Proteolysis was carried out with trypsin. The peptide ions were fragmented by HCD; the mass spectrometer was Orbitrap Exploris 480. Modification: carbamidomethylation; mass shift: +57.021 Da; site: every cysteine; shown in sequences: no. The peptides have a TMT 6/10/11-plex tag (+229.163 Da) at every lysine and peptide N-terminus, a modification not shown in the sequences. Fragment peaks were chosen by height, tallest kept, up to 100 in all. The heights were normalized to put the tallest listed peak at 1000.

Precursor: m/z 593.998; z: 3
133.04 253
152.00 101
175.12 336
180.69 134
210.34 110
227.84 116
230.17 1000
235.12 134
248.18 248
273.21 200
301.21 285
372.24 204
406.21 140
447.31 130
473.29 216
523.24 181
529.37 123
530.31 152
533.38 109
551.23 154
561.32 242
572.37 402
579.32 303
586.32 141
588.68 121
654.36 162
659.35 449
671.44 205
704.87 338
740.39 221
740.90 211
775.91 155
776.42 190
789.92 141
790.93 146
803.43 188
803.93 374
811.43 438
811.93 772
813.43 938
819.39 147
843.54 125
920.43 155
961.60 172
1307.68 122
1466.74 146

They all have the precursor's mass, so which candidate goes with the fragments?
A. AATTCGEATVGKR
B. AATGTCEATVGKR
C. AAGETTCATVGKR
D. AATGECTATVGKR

Answer D: AATGECTATVGKR. The matched b and y ions number 10 for A, 11 for B, 9 for C and 15 for D.

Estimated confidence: firm
What each peak is: 133.04 is imm(C(cam)), 175.12 is y1, 230.17 is cleaved tag, 273.21 is a1, 301.21 is b1, 372.24 is b2, 473.29 is b3, 530.31 is b4, 561.32 is y8²⁺, 572.37 is y3-NH3, 654.36 is y10²⁺, 659.35 is b5, 671.44 is y4-NH3, 704.87 is y11²⁺, 740.39 is y12²⁺, 803.43 is b12²⁺, 819.39 is b6, 920.43 is b7, 961.60 is y7, 1307.68 is y10